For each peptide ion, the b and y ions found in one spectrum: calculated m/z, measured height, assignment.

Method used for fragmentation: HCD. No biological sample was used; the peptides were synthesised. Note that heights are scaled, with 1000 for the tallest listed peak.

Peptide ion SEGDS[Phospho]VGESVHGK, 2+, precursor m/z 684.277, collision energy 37
1. 147.113 = 100 [y1]
2. 204.134 = 300 [y2]
3. 217.082 = 400 [b2]
4. 274.103 = 100 [b3]
5. 341.193 = 700 [y3]
6. 389.130 = 60 [b4]
7. 406.717 = 20 [y8 2+]
8. 440.262 = 70 [y4]
9. 527.294 = 190 [y5]
10. 656.336 = 130 [y6]
11. 713.358 = 1000 [y7]
12. 812.426 = 150 [y8]
13. 979.424 = 30 [y9]
14. 1151.473 = 30 [y11]

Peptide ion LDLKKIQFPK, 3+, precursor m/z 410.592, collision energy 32
1. 147.113 = 320 [y1]
2. 229.118 = 330 [b2]
3. 244.166 = 1000 [y2]
4. 380.739 = 100 [y6 2+]
5. 391.234 = 450 [y3]
6. 444.787 = 550 [y7 2+]
7. 470.297 = 30 [b4]
8. 519.293 = 190 [y4]
9. 558.842 = 510 [y9 2+]
10. 598.392 = 120 [b5]
11. 632.377 = 550 [y5]
12. 760.472 = 930 [y6]
13. 888.567 = 220 [y7]

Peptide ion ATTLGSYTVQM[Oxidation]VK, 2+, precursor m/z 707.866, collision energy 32
1. 147.113 = 151 [y1]
2. 173.092 = 128 [b2]
3. 246.181 = 58 [y2]
4. 274.140 = 151 [b3]
5. 387.224 = 23 [b4]
6. 393.217 = 221 [y3]
7. 444.245 = 23 [b5]
8. 486.247 = 35 [y8 2+]
9. 521.275 = 244 [y4]
10. 531.277 = 12 [b6]
11. 571.300 = 23 [y10 2+]
12. 620.344 = 209 [y5]
13. 672.347 = 12 [y12 2+]
14. 721.391 = 360 [y6]
15. 795.388 = 12 [b8]
16. 884.455 = 267 [y7]
17. 971.487 = 291 [y8]
18. 1028.508 = 1000 [y9]
19. 1141.592 = 174 [y10]
20. 1242.640 = 70 [y11]

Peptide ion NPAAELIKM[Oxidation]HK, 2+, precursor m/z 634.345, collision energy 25
1. 147.113 = 380 [y1]
2. 212.103 = 620 [b2]
3. 283.140 = 520 [b3]
4. 284.172 = 260 [y2]
5. 354.177 = 490 [b4]
6. 431.207 = 380 [y3]
7. 483.220 = 420 [b5]
8. 528.797 = 640 [y9 2+]
9. 559.302 = 520 [y4]
10. 561.292 = 630 [b10 2+]
11. 577.324 = 1000 [y10 2+]
12. 596.304 = 460 [b6]
13. 672.386 = 390 [y5]
14. 709.388 = 460 [b7]
15. 785.470 = 380 [y6]
16. 837.483 = 130 [b8]
17. 914.513 = 510 [y7]
18. 984.518 = 140 [b9]
19. 985.550 = 640 [y8]
20. 1056.587 = 170 [y9]
21. 1121.577 = 330 [b10]

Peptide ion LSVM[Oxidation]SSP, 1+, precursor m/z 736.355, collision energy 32
1. 201.123 = 90 [b2]
2. 203.103 = 1000 [y2]
3. 290.135 = 400 [y3]
4. 300.192 = 220 [b3]
5. 437.170 = 280 [y4]
6. 447.227 = 400 [b4]
7. 534.259 = 220 [b5]

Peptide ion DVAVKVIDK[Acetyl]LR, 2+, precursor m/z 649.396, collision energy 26
1. 175.119 = 100 [y1]
2. 215.103 = 240 [b2]
3. 286.140 = 990 [b3]
4. 288.203 = 20 [y2]
5. 385.208 = 440 [b4]
6. 457.295 = 430 [y7 2+]
7. 458.309 = 770 [y3]
8. 506.829 = 350 [y8 2+]
9. 513.303 = 60 [b5]
10. 542.348 = 660 [y9 2+]
11. 573.336 = 240 [y4]
12. 591.882 = 400 [y10 2+]
13. 612.372 = 350 [b6]
14. 686.420 = 660 [y5]
15. 725.456 = 100 [b7]
16. 785.488 = 1000 [y6]
17. 840.483 = 560 [b8]
18. 913.583 = 1000 [y7]
19. 1012.651 = 160 [y8]
20. 1083.688 = 100 [y9]
21. 1123.672 = 50 [b10]

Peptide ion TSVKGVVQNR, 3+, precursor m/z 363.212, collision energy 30
1. 175.119 = 410 [y1]
2. 189.087 = 140 [b2]
3. 258.648 = 40 [y4 2+]
4. 289.162 = 290 [y2]
5. 400.741 = 360 [y7 2+]
6. 416.250 = 30 [b4]
7. 417.220 = 890 [y3]
8. 450.275 = 30 [y8 2+]
9. 473.272 = 110 [b5]
10. 493.791 = 60 [y9 2+]
11. 516.289 = 440 [y4]
12. 572.340 = 220 [b6]
13. 615.357 = 120 [y5]
14. 672.379 = 1000 [y6]
15. 800.474 = 170 [y7]

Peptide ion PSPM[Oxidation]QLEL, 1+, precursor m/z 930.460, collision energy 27
1. 429.180 = 140 [b4]
2. 502.287 = 60 [y4]
3. 557.239 = 180 [b5]
4. 649.323 = 20 [y5]
5. 670.323 = 310 [b6]
6. 746.375 = 1000 [y6]
7. 799.365 = 260 [b7]
8. 833.407 = 80 [y7]

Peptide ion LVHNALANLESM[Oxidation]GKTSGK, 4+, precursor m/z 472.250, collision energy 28
1. 147.113 = 70 [y1]
2. 204.134 = 100 [y2]
3. 232.634 = 30 [b4 2+]
4. 268.153 = 110 [b5 2+]
5. 291.166 = 110 [y3]
6. 324.695 = 70 [b6 2+]
7. 350.219 = 110 [b3]
8. 351.846 = 80 [y10 3+]
9. 360.214 = 20 [b7 2+]
10. 362.687 = 50 [y7 2+]
11. 392.214 = 170 [y4]
12. 406.203 = 620 [y8 2+]
13. 417.235 = 40 [b8 2+]
14. 464.262 = 160 [b4]
15. 470.724 = 590 [y9 2+]
16. 473.777 = 20 [b9 2+]
17. 520.309 = 30 [y5]
18. 527.266 = 540 [y10 2+]
19. 535.299 = 1000 [b5]
20. 558.614 = 30 [y16 3+]
21. 577.330 = 220 [y6]
22. 584.287 = 460 [y11 2+]
23. 591.637 = 10 [y17 3+]
24. 619.806 = 380 [y12 2+]
25. 648.383 = 480 [b6]
26. 719.420 = 230 [b7]
27. 724.366 = 90 [y7]
28. 811.398 = 370 [y8]
29. 833.463 = 220 [b8]
30. 940.440 = 170 [y9]
31. 1053.525 = 20 [y10]

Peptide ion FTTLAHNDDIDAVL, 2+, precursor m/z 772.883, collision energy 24
1. 132.102 = 30 [y1]
2. 231.170 = 240 [y2]
3. 249.123 = 40 [b2]
4. 302.207 = 20 [y3]
5. 417.234 = 20 [y4]
6. 508.228 = 40 [b9 2+]
7. 564.770 = 60 [b10 2+]
8. 622.283 = 1000 [b11 2+]
9. 657.802 = 820 [b12 2+]
10. 671.351 = 10 [b6]
11. 707.336 = 100 [b13 2+]
12. 785.394 = 10 [b7]
13. 900.421 = 10 [b8]
14. 1015.448 = 80 [b9]
15. 1128.532 = 100 [b10]
16. 1243.559 = 130 [b11]
17. 1314.596 = 630 [b12]
18. 1413.664 = 40 [b13]